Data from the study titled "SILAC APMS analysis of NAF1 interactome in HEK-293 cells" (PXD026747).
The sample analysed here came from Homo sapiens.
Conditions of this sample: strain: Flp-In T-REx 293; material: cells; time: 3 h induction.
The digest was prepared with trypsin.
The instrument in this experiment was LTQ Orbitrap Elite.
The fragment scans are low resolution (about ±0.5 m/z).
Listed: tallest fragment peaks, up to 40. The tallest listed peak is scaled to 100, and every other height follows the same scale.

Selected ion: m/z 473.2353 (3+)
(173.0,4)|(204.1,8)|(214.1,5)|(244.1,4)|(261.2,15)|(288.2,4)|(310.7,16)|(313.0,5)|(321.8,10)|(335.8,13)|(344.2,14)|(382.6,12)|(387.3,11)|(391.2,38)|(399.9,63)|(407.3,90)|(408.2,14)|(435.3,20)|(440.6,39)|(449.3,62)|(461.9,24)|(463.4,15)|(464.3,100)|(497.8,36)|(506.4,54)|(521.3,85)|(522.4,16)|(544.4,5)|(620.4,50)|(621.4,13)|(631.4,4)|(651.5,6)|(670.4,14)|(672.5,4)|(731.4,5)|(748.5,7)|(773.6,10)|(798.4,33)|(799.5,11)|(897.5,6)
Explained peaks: y(3) +PER(+6.02) 407.3 | y(3)++ 204.1 | y(4) +N 521.3 | y(4)++ 261.2 | y(5) +V 620.4 | y(5)++ 310.7 | y(6) +Q 748.5 | b(6) 670.4 | b(6)++ 335.8 | b(7) +Q 798.4 | b(7)++ 399.9 | b(8) +V 897.5 | b(8)++ 449.3 | b(9)++ +N 506.4 | y(6)-NH3 731.4 | y(3) isotope 408.2 | y(4) isotope 522.4 | y(5) isotope 621.4 | b(7) isotope 799.5
Peptide call: AFHNEAQVNPER(+6.02)
Posterior probability: 90%
Elemental formula: C54[13C]6H90N20O20 | Monoisotopic mass: 1416.6842 Da | Mass error: -0.1 ppm | Explained intensity: 61% | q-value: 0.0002 | Protein match: T-complex protein 1 subunit alpha (TCP1, P17987) | Residues: 469-480 | Taxon: Homo sapiens | Order taken from the database: A1-A6, P10-R12